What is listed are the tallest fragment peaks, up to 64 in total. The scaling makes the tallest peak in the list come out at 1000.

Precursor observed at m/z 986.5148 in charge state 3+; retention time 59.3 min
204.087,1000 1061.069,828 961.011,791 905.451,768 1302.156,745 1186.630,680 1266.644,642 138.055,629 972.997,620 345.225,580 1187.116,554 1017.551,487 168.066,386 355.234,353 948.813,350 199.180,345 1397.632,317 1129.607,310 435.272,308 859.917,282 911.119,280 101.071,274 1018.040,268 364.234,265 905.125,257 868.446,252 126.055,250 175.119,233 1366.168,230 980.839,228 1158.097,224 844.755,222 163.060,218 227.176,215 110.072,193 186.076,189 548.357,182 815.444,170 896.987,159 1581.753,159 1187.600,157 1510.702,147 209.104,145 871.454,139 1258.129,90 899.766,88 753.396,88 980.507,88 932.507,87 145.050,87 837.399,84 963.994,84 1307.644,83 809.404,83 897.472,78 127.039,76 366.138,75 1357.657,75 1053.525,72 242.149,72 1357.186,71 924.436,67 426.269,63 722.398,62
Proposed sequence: ILQAC[Carbamidomethyl]GGHSLGAYSVSSGIQLIREDVAR, high
PTMs: carbamidomethylation on C5
Precursor mass error: +1.2 ppm
Intensity explained: 52%
Bonds covered: 16 of 27
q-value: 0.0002
Protein's organism: Homo sapiens
Fragment matches:
- y1 +R, 175.119
- y3 +VA, 345.225
- y13(2+), 722.398
- y15(2+) +SV, 815.444
- y16(2+) +Y, 896.987
- y17(2+) +A, 932.507
- y18(2+) +G, 961.011
- y19(2+) +L, 1017.551
- y20(2+) +S, 1061.069
- y21(2+) +H, 1129.607
- y22(2+) +G, 1158.097
- y23(2+) +G, 1186.630
- y24(2+) +C[Carbamidomethyl], 1266.644
- y25(2+) +A, 1302.156
- y26(2+) +Q, 1366.168
- y26(3+), 911.119
- y27(3+) +L, 948.813
- b2 +IL, 227.176
- b3 +Q, 355.234
- b4 +A, 426.269
- b8, 837.399
- b9 +S, 924.436
- y24-17(2+), 1258.129
- y26-18(2+), 1357.186
- y26-17(2+), 1357.657
- a2, 199.180
- a8, 809.404
- precursor-18(3+), 980.507
- precursor-17(3+), 980.839
- internal LQ, 242.149
- Imm-Q, 101.071
- Imm-H, 110.072

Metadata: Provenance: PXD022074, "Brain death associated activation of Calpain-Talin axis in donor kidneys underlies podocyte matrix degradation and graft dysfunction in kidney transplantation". Organism of origin: Homo sapiens. The digesting enzyme was trypsin. Instrument: Q Exactive HF.